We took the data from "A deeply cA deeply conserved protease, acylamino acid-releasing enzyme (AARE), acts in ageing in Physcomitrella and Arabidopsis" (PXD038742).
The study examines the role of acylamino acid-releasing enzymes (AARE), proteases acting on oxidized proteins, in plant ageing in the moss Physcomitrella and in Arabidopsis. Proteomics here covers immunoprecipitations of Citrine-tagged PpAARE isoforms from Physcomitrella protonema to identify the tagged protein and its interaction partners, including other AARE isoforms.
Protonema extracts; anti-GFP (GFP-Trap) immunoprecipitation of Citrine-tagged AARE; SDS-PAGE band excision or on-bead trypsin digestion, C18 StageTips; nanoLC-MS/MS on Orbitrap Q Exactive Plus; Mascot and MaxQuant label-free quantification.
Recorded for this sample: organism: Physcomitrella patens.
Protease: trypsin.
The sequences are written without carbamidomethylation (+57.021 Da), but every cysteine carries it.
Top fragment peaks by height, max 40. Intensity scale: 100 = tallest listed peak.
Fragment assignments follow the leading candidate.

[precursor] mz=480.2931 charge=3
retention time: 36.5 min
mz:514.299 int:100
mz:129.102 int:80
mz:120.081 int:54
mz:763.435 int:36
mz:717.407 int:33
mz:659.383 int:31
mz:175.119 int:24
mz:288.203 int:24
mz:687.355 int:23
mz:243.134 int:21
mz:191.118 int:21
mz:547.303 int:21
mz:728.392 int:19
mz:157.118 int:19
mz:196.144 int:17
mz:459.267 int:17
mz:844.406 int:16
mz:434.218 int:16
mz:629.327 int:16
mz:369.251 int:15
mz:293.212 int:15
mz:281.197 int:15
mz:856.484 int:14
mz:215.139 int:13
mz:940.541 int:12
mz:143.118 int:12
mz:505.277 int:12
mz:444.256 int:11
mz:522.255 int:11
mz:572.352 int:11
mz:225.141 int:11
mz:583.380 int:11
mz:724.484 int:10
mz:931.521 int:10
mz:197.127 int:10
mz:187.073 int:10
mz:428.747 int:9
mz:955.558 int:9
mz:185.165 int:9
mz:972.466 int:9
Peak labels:
ion	m/z
y1	175.119
y2	288.203
y7++	428.747
y4	514.299
b5	583.380
y5	629.327
y6	728.392
y7	856.484
y8	955.558
Top candidate: KLEIVKVDPELR
Confidence: 0.99
Modified residues: none
Formula: C65H115N17O19
Theoretical neutral mass: 1437.8555 Da
Error: +1.4 ppm
Cleavages seen: 7 of 11
Residues the ladder does not order: K1-I4, P9-E10